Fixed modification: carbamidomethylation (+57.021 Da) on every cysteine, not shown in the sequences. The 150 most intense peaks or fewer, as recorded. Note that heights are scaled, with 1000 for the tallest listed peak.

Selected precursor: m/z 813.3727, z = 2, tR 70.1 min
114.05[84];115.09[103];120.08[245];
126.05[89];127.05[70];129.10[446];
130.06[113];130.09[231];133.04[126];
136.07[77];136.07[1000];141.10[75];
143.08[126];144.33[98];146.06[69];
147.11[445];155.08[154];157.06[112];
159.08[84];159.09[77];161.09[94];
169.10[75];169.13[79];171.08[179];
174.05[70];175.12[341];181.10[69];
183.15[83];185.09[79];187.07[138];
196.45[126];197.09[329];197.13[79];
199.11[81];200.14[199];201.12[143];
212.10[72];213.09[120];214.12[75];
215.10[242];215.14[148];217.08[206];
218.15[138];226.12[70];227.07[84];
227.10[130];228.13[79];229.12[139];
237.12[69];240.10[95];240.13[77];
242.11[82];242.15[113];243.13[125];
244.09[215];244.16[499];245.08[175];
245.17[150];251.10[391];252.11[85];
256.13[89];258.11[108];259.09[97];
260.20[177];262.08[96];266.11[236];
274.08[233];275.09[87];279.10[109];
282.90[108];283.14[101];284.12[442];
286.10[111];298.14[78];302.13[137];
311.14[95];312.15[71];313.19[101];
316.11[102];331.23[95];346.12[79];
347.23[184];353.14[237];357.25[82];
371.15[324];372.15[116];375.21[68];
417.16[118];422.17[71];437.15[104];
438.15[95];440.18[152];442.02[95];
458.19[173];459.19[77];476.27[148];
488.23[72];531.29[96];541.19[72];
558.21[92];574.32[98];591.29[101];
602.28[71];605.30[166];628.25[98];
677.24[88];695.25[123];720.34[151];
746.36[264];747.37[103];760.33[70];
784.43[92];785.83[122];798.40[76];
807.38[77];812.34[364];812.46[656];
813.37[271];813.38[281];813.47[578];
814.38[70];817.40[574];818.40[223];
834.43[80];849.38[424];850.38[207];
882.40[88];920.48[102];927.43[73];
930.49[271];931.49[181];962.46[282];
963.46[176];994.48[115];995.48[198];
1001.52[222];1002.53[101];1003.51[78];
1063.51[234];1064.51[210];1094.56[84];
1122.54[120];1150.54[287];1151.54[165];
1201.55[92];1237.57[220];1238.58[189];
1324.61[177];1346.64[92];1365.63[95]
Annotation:
y1 +K: 147.11
y2 +L: 260.20
y3 +S: 347.23
y4 +E: 476.27
y5 +D: 591.29
y6 +E: 720.34
y7 +E: 849.38
y8 +L: 962.46
y9 +T: 1063.51
y10 +S: 1150.54
y11 +S: 1237.57
y12 +S: 1324.61
b1 +[Acetyl]-A: 114.05
b2 +T: 215.10
b3 +S: 302.13
y1-H2O: 129.10
y1-NH3: 130.09
b2-H2O: 197.09
b3-H2O: 284.12
b4-H2O: 371.15
b5-H2O: 458.19
parent++: 813.37
b5-H2O M+1: 459.19
y7 M+1: 850.38
y8 M+1: 963.46
y9 M+1: 1064.51
y10 M+1: 1151.54
y11 M+1: 1238.58
Match: [Acetyl]-ATSSSSTLEEDESLK (almost certain)
Theoretical neutral mass: 1624.7316 Da
Mass error: -0.4 ppm
Matched intensity: 27%
Bond coverage: 14 of 14
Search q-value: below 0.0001
Residues the ladder does not order: none

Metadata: This one is from Sparus aurata. Sample conditions: material: skin mucus; treatment: hypoxia. Digested with trypsin. Instrument for these spectra: Q Exactive.